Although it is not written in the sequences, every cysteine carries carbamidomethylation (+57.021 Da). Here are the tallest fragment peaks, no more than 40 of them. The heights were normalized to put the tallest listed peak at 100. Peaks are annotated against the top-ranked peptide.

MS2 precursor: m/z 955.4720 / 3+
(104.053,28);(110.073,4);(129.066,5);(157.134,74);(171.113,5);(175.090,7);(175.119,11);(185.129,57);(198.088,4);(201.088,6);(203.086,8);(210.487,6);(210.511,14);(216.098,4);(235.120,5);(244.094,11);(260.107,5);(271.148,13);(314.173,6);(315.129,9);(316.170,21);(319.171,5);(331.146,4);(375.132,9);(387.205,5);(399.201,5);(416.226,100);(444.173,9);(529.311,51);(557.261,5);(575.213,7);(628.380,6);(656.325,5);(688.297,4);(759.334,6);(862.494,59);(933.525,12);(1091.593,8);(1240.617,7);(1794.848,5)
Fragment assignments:
104.053	imm. M
110.073	imm. H
129.066	internal-AG
157.134	a2
171.113	internal-VA
175.090	internal-MA-28
175.119	y1
185.129	b2
201.088	internal-AE
203.086	internal-MA
216.098	internal-EN-28
235.120	internal-PH
244.094	internal-EN
260.107	internal-MAG
314.173	internal-AEI
315.129	internal-GQE
316.170	b3
319.171	y3
375.132	internal-MAGD
387.205	b4
399.201	y4-17
416.226	y4
529.311	y5
628.380	y6
759.334	b8
862.494	y8
933.525	y9
1091.593	y11
1794.848	y18
Top candidate: AIMAGDAEIVVAGGQENM[Oxidation]SAAPHVLPGSR (90%)
Elemental formula: C120H198N36O41S2
Precursor error: -0.5 ppm
Matched intensity: 88%
Backbone bonds with an ion: 13 of 28
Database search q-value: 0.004
Protein match: Acetyl-CoA acetyltransferase (phaA, P14611)
Location: 101-129
Taxon: Cupriavidus necator
Residues whose order the peaks leave open: A1-I2, G5-E8, I9-V11, A12-M18, S19-A20, P22-H23, G27-S28

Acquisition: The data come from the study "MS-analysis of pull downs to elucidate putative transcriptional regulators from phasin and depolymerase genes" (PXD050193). This one is from Cupriavidus necator H16. The sample: strain: Re2058/pCB113 (derived from H16); material: promoter pull-down eluate from crude protein extract; medium: mineral salts medium with canola oil and urea; treatment: promoter DNA pull-down. Digestion of the proteins employed trypsin. Data acquired on Q Exactive HF. Fragments with a clear isotope pattern were recalculated as singly charged ions.